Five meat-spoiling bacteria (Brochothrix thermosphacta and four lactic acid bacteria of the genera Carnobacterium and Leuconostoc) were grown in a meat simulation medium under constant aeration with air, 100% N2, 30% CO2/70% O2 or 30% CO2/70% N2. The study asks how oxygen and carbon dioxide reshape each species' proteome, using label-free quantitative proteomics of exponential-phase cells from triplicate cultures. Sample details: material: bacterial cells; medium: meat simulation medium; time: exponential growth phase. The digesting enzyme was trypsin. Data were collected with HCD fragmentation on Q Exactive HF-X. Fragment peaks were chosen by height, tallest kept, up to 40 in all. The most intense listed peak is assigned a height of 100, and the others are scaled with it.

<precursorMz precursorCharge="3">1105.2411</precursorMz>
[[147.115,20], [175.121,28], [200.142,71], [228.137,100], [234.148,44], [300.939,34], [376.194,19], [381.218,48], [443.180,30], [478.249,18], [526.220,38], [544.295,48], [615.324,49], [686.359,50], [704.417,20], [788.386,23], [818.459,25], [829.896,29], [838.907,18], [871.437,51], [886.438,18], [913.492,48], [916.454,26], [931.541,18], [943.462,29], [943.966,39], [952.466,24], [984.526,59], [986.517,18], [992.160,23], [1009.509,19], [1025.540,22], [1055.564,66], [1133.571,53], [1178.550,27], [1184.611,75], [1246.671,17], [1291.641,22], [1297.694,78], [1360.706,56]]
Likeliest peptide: NIPGSHVIIQDADPSEETILEAANIAAYFSK (confidence 99%)
Formula: C147H229N37O50 | Calculated mass: 3312.6514 Da | Mass error: +15.1 ppm | Matched intensity: 63% | Backbone bonds with an ion: 15 of 30 | From protein: Rqc2 homolog RqcH (rqcH, A0AAW9JNA7) | Organism: Carnobacterium maltaromaticum | Measured neutral mass: 3312.701 Da
Peak assignments:
  147.115 y_1+ +K
  234.148 y_2+ +S
  381.218 y_3+ +F
  615.324 y_5+ +AY
  686.359 y_6+ +A
  913.492 y_8+ +NI
  984.526 y_9+ +A
  1055.564 y_10+ +A
  1184.611 y_11+ +E
  1297.694 y_12+ +L
  228.137 b_2+ +NI
  818.459 b_8+
  931.541 b_9+ +I
  1360.706 b_13+
  952.466 b_18++
  943.462 b_18-H2O++
  200.142 a_2+
  443.180 internal-PSEE
  478.249 internal-PGSHV
  943.966 b_18-H2O++ isotope